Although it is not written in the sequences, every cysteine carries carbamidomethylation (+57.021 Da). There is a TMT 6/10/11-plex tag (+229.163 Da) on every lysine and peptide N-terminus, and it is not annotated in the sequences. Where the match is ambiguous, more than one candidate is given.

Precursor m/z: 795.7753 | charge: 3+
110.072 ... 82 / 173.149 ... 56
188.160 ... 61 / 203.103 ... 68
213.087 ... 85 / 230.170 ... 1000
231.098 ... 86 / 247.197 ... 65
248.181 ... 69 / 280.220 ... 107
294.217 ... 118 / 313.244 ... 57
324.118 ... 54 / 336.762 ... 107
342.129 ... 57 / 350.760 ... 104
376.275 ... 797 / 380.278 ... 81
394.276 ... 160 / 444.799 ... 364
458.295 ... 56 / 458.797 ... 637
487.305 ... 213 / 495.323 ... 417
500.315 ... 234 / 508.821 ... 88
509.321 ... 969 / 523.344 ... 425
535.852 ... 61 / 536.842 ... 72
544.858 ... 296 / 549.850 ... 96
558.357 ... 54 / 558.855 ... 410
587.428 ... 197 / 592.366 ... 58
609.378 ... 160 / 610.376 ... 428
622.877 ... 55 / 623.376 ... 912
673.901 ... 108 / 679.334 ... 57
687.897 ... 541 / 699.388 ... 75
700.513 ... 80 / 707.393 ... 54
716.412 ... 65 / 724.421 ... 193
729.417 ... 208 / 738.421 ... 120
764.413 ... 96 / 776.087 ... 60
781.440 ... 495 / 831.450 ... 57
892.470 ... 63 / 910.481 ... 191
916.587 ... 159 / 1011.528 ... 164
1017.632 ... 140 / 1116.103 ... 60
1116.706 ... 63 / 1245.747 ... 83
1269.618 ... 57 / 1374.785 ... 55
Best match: KLSETVEETEGNSFK, very high, 99%
Modified residues: only the fixed ones; Chemical formula: C96[13C]12H176N21[15N]3O35; Theoretical neutral mass: 2384.3044 Da; Precursor error: -0.1 ppm; Protein match: Titin (Ttn, A2ASS6); Residues: 9142-9156
Explained peaks: internal ET-CO = 203.103, internal ET-H2O = 213.087, cleaved tag = 230.170, internal ET = 231.098, b1++ = 294.217, b2++ = 350.760, y1 = 376.275, b3++ = 394.276, b4++ = 458.797, b5-H2O++ = 500.315, b5++ = 509.321, y2 = 523.344, b6-H2O++ = 549.850, b6++ = 558.855, b1 = 587.428, y3-H2O = 592.366, y3 = 610.376, b7++ = 623.376, b8++ = 687.897, b2 = 700.513, y4-NH3 = 707.393, y4 = 724.421, b9-H2O++ = 729.417, b9++ = 738.421, y5-NH3 = 764.413, y5 = 781.440, b11++ = 831.450, y6-H2O = 892.470, y6 = 910.481, b4 = 916.587, y7 = 1011.528, b5 = 1017.632, b6 = 1116.706, b7 = 1245.747, y9 = 1269.618, b8 = 1374.785

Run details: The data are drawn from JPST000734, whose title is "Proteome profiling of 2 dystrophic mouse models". The sample is from Mus musculus. Experimental condition: strain: C57BL/6 background; material: tibialis anterior muscle; health: mixed: healthy and Duchenne muscular dystrophy models; multiplexed genotypes: wild type, mdx, mdx52 (3 mice each); fraction: IEF fraction 56. Digestion: trypsin. Spectra from Q Exactive, fragmentation method HCD.